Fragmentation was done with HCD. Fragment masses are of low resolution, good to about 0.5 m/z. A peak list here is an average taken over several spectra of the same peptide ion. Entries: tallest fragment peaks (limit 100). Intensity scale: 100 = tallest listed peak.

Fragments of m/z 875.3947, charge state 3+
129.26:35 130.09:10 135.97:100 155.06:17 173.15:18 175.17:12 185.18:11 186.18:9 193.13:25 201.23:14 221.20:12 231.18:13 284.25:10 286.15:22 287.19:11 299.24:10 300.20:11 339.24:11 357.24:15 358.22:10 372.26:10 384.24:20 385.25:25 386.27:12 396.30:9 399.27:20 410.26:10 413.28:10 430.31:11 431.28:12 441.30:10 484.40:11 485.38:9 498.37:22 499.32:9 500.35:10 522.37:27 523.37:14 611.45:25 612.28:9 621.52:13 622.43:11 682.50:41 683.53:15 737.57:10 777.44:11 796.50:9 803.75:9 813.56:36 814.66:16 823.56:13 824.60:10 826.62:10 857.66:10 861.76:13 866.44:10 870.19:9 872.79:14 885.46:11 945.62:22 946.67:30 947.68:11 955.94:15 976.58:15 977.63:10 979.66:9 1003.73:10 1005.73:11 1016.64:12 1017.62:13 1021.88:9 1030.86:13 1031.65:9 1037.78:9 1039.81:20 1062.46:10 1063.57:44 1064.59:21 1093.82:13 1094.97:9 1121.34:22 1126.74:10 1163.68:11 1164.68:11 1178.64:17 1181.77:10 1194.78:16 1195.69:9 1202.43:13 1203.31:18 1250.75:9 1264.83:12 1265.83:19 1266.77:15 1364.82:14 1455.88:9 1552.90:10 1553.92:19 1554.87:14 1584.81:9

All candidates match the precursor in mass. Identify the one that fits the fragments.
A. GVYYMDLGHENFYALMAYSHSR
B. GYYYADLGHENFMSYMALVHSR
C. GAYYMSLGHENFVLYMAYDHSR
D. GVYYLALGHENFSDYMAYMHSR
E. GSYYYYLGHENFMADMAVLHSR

Result: B, GYYYADLGHENFMSYMALVHSR.

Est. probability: 0.99
Matched peaks: 135.97: immonium Y, 175.17: y1, 193.13: a2, 221.20: b2, 384.24: b3, 399.27: y3, 498.37: y4, 499.32: y4 13C, 611.45: y5, 612.28: y5 13C, 682.50: y6, 683.53: y6 13C, 813.56: y7, 814.66: y7 13C, 861.76: y14^2, 885.46: b8-18, 946.67: y16^2, 976.58: y8, 977.63: y8 13C, 1039.81: y18^2, 1063.57: y9, 1064.59: y9 13C, 1121.34: y19^2, 1194.78: y10, 1195.69: y10 13C, 1455.88: y12, 1584.81: y13